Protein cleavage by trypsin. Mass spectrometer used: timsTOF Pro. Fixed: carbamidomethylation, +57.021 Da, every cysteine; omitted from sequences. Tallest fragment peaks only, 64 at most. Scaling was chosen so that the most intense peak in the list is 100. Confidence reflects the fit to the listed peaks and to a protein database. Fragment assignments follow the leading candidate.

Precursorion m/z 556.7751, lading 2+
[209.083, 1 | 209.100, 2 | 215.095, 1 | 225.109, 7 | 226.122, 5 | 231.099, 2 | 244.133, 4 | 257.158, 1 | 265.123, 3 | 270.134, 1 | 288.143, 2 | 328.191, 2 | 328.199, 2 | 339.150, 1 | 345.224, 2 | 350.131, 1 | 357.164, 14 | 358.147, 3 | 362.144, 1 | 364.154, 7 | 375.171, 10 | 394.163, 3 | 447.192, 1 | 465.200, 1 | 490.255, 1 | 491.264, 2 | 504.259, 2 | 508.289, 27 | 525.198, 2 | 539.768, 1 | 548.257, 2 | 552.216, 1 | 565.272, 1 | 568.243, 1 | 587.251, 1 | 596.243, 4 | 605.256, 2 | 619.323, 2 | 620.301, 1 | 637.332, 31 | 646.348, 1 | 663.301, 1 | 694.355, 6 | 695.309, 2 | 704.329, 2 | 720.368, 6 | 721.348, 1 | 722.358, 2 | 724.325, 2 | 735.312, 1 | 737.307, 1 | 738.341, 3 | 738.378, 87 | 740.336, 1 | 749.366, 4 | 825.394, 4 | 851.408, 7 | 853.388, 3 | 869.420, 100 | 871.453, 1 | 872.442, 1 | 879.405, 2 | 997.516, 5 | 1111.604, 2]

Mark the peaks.
345.224,y3 +AVR
508.289,y4 +Y
637.332,y5 +E
738.378,y6 +T
869.420,y7 +M
997.516,y8 +K
244.133,b2 +DK
375.171,b3 +M
605.256,b5 +TE
328.199,y3-NH3
491.264,y4-NH3
619.323,y5-H2O
620.301,y5-NH3
720.368,y6-H2O
721.348,y6-NH3
851.408,y7-H2O
490.255,y8-H2O++
226.122,b2-H2O
358.147,b3-NH3
587.251,b5-H2O
548.257,precursor-NH3++
231.099,internal TE
364.154,internal EYA
394.163,internal TEY
465.200,internal TEYA

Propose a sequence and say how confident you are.
DKMTEYAVR 0.99